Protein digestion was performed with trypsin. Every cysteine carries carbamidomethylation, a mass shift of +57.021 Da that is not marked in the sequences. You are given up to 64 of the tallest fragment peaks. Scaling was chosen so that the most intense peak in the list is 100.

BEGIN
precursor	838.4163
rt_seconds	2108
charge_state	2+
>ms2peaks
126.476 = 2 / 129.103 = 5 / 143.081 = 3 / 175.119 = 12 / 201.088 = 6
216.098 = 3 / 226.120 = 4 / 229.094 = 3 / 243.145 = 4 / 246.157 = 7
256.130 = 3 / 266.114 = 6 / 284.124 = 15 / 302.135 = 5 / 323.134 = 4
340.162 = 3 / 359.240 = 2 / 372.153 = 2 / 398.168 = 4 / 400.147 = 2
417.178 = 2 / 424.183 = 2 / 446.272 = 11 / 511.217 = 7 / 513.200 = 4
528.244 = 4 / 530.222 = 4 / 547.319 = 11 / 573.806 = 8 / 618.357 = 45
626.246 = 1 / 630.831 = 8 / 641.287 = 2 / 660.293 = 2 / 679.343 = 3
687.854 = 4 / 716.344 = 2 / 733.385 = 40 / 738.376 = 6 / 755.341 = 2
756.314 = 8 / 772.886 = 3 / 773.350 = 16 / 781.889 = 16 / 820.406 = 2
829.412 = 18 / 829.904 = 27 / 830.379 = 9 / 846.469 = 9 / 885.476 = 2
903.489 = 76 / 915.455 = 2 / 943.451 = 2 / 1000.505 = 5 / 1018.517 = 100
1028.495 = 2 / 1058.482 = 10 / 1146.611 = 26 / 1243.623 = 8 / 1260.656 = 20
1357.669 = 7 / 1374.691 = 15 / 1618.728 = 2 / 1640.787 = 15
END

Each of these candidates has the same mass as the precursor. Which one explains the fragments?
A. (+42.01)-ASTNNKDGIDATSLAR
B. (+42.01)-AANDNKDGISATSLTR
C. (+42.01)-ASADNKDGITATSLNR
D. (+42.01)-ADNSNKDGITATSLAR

Answer A: (+42.01)-ASTNNKDGIDATSLAR.

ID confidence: almost certain
Interpreted peaks: 1018.517: y10 | 903.489: y9 | 618.357: y6 | 733.385: y7 | 829.904: prec-NH3++ | 1146.611: y11 | 1260.656: y12 | 829.412: prec-H2O++ | 781.889: y15++ | 773.350: b7 | 1374.691: y13 | 284.124: b3-H2O | 175.119: y1 | 547.319: y5 | 446.272: y4 | 1058.482: b10 | 846.469: y8 | 1243.623: y12-NH3 | 630.831: y12++ | 756.314: b7-NH3 | 573.806: y11++ | 246.157: y2 | 1357.669: y13-NH3 | 738.376: y14++ | 201.088: b2 | 1000.505: y10-H2O | 302.135: b3 | 243.145: int. NK | 513.200: b5-NH3 | 687.854: y13++ | 398.168: b4-H2O | 530.222: b5 | 679.343: y13-NH3++ | 229.094: int. NN | 216.098: int. TN | 772.886: y15-H2O++ | 885.476: y9-H2O | 641.287: b6-NH3 | 915.455: a9 | 359.240: y3 | 943.451: b9 | 755.341: b7-H2O